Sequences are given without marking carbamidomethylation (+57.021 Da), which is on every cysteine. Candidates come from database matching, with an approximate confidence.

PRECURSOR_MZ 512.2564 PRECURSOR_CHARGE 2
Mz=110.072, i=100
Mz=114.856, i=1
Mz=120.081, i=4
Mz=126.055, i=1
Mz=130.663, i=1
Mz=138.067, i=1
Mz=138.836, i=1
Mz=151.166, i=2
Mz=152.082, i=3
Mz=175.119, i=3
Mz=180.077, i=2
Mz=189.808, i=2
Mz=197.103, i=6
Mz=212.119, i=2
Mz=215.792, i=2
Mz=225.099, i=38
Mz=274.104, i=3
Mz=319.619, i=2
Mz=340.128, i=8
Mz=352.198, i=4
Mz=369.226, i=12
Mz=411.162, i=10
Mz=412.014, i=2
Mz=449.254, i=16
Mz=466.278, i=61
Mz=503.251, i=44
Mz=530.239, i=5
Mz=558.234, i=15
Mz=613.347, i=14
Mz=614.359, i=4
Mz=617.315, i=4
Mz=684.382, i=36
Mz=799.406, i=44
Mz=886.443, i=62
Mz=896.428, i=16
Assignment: HSDAFPPPR
Probability correct: 99%
PTMs: none
Calculated mass: 1022.4934 Da
Precursor error: +4.8 ppm
Explained intensity: 91%
Protein match: Ketohexokinase (KHK, P50053)
Location: 241-249
Protein's organism: Homo sapiens
Fragment assignments: 110.072 -> H immonium; 886.443 -> y8; 466.278 -> y4; 799.406 -> y7; 503.251 -> prec-H2O++; 225.099 -> b2; 684.382 -> y6; 449.254 -> y4-NH3; 558.234 -> b5; 613.347 -> y5; 369.226 -> y3; 411.162 -> b4; 340.128 -> b3; 197.103 -> a2; 530.239 -> a5; 120.081 -> F immonium; 352.198 -> y3-NH3; 175.119 -> y1; 274.104 -> SDA internal

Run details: In terms of species, the sample is from Homo sapiens. Acquired with HCD fragmentation.